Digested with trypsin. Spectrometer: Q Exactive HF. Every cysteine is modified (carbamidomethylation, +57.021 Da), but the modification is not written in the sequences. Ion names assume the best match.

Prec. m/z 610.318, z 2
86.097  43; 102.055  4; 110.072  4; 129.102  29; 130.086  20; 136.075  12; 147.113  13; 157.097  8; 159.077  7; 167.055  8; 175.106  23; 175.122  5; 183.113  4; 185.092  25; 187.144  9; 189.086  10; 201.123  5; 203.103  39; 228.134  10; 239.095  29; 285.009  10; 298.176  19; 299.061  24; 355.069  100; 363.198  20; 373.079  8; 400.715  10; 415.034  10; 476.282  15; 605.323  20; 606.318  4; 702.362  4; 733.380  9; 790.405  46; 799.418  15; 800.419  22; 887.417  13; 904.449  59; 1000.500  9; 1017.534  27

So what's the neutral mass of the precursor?
1218.621 Da, from (m/z − 1.00728) × 2.

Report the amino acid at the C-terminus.
Arginine, written R.

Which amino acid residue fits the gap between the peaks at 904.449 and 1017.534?
They sit 113.085 apart, and that matches leucine or isoleucine (L/I) (residue mass 113.084).

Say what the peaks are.
y8+ (904.449), y7+ (790.405), Imm-L/I (86.097), b2+ (203.103), y9+ (1017.534), b2-H2O+ (185.092), a2+ (175.106), y3+ (363.198), y5+ (605.323), b3-H2O+ (298.176), y4+ (476.282), y8-NH3+ (887.417), internal LN (228.134), internal ST (189.086), y6+ (733.380), y9-NH3+ (1000.500), internal IS (201.123), y1+ (175.122), Imm-E (102.055), internal IS-H2O (183.113)

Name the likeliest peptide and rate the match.
TTLNGQEISTR
ID confidence: 99%